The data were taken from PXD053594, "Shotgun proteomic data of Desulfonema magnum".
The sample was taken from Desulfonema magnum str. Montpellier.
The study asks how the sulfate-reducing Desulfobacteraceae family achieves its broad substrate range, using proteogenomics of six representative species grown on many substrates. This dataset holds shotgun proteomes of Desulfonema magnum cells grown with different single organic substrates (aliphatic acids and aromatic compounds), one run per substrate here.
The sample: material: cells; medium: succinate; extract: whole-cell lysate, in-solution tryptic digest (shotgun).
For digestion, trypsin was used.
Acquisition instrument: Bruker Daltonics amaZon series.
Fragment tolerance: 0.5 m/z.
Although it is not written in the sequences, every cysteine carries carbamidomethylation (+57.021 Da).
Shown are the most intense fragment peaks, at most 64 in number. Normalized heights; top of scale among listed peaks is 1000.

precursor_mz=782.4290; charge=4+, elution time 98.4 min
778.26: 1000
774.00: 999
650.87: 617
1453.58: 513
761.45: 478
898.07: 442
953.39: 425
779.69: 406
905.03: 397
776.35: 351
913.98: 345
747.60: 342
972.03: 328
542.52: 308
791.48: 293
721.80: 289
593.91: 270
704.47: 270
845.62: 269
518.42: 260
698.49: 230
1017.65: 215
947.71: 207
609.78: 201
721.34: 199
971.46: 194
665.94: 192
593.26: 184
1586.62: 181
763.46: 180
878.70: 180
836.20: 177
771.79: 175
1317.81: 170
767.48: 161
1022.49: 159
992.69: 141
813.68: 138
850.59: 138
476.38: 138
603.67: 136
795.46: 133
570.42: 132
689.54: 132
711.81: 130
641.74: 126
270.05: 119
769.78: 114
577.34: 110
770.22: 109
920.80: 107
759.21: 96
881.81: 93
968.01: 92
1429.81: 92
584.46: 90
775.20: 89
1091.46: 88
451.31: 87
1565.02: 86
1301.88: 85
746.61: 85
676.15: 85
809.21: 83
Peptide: LRPVLPDGVHTFGAQTHPADGNVGITVTTR (0.99)
Modifications: none | Chemical formula: C137H220N42O42 | Mass error: +15.9 ppm | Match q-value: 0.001 | Precursor neutral mass: 3125.687 Da | Residues whose order the peaks leave open: L1-R2, P3-D7, G8-V9, G13-Q15, P18-A19, G21-N22, G24-I25, V27-R30
Peak labels:
778.26: 1000 p-H2O^4+
774.00: 999 n/a
650.87: 617 y13^2+
1453.58: 513 n/a
761.45: 478 b22^3+
898.07: 442 y18^2+
953.39: 425 y28^3+
779.69: 406 y23^3+
905.03: 397 b17-H2O^2+
776.35: 351 n/a
913.98: 345 b17^2+
747.60: 342 y7
972.03: 328 n/a
542.52: 308 n/a
791.48: 293 b7
721.80: 289 n/a
593.91: 270 n/a
704.47: 270 b20^3+
845.62: 269 b16^2+
518.42: 260 n/a
698.49: 230 n/a
1017.65: 215 y10
947.71: 207 b9
609.78: 201 n/a
721.34: 199 n/a
971.46: 194 y19^2+
665.94: 192 b19^3+
593.26: 184 n/a
1586.62: 181 n/a
763.46: 180 n/a
878.70: 180 n/a
836.20: 177 n/a
771.79: 175 n/a
1317.81: 170 n/a
767.48: 161 n/a
1022.49: 159 y20^2+
992.69: 141 n/a
813.68: 138 n/a
850.59: 138 n/a
476.38: 138 y4
603.67: 136 n/a
795.46: 133 n/a
570.42: 132 n/a
689.54: 132 n/a
711.81: 130 n/a
641.74: 126 n/a
270.05: 119 n/a
769.78: 114 n/a
577.34: 110 y5
770.22: 109 y15^2+
920.80: 107 n/a
759.21: 96 n/a
881.81: 93 n/a
968.01: 92 n/a
1429.81: 92 n/a
584.46: 90 n/a
775.20: 89 n/a
1091.46: 88 n/a
451.31: 87 n/a
1565.02: 86 n/a
1301.88: 85 n/a
746.61: 85 n/a
676.15: 85 n/a
809.21: 83 n/a